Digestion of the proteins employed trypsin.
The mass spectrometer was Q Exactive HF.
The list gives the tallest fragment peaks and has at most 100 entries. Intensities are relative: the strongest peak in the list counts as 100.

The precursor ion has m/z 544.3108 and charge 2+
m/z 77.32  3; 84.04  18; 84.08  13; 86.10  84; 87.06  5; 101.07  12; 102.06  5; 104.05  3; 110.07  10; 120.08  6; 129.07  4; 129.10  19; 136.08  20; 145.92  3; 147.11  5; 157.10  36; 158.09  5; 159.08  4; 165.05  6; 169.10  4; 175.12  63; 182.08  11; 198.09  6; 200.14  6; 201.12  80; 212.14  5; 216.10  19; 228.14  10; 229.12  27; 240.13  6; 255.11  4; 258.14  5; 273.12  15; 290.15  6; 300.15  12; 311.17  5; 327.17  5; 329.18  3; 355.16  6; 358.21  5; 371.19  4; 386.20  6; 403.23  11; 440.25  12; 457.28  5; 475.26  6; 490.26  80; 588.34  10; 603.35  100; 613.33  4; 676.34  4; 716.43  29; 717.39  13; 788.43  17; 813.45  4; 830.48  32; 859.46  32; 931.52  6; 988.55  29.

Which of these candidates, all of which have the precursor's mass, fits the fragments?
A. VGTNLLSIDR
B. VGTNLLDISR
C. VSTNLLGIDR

VGTNLLSIDR (A).

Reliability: almost certain
Explained peaks: 86.10 (immonium L/I); 87.06 (immonium N); 129.10 (a2); 157.10 (b2); 158.09 (y1-NH3); 159.08 (GT internal); 175.12 (y1); 198.09 (TN-H2O internal); 200.14 (NL-CO internal); 201.12 (LS internal); 216.10 (TN internal); 228.14 (NL internal); 229.12 (ID internal); 240.13 (b3-H2O); 258.14 (b3); 273.12 (y2-NH3); 290.15 (y2); 311.17 (TNL-H2O internal); 329.18 (TNL internal); 355.16 (b4-NH3); 386.20 (y3-NH3); 403.23 (y3); 490.26 (y4); 603.35 (y5); 716.43 (y6); 813.45 (y7-NH3); 830.48 (y7); 931.52 (y8); 988.55 (y9)